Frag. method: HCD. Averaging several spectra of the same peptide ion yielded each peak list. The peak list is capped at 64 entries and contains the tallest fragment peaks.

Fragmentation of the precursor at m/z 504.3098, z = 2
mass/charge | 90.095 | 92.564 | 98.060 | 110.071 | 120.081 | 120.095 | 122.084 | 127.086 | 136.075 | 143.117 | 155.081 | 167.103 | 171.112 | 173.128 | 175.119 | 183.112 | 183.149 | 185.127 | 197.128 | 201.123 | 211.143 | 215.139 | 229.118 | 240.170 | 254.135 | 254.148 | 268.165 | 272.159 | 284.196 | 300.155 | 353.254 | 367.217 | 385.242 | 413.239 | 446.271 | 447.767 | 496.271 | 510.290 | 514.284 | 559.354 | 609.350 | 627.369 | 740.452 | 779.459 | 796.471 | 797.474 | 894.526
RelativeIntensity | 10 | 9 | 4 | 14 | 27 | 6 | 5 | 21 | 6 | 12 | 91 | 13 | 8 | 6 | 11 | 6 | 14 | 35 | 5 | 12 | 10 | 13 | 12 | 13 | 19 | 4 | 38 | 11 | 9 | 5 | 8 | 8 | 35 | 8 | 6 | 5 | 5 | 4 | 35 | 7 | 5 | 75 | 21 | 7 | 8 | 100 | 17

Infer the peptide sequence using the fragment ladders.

The neutral mass is 1006.605 Da for the 2+ precursor at m/z 504.3098.

y series | from C-terminus | start H2O + H+ (19.018):
y1 185.127: +166.109 = R(+10.01)
y2 272.159: +87.032 = S
y3 385.242: +113.083 = L/I
y4 514.284: +129.042 = E
y5 627.369: +113.085 = L/I
y6 740.452: +113.083 = L/I
y7 797.474: +57.022 = G
y8 894.526: +97.052 = P
MH+ exceeds the last y ion by 113.09, corresponding to L/I

b ions: N-terminus first, starting mass one proton (1.007):
b2 211.143: +210.136 = a gap that may be L/I + P (this step gives no order)
b3 268.165: +57.022 = G

Spectrum assigned to LPGILELSR[+10.0083] (calc. 1006.605 Da). The ladders do not distinguish L from I.

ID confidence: 0.99
Fragment ions:
127.086,internal-PG-CO
143.117,internal-GI-CO
155.081,internal-PG
171.112,internal-GI
173.128,internal-LS-CO
183.112,internal-LS-H2O
183.149,a(2)
185.127,y(1)
201.123,internal-LS
211.143,b(2)
240.170,a(3)
254.148,y(2)-H2O
268.165,b(3)
272.159,y(2)
284.196,internal-GIL
385.242,y(3)
413.239,internal-GILE
447.767,y(8) 2+
496.271,y(4)-H2O
510.290,internal-PGILE
514.284,y(4)
627.369,y(5)
740.452,y(6)
779.459,y(7)-H2O
797.474,y(7)
894.526,y(8)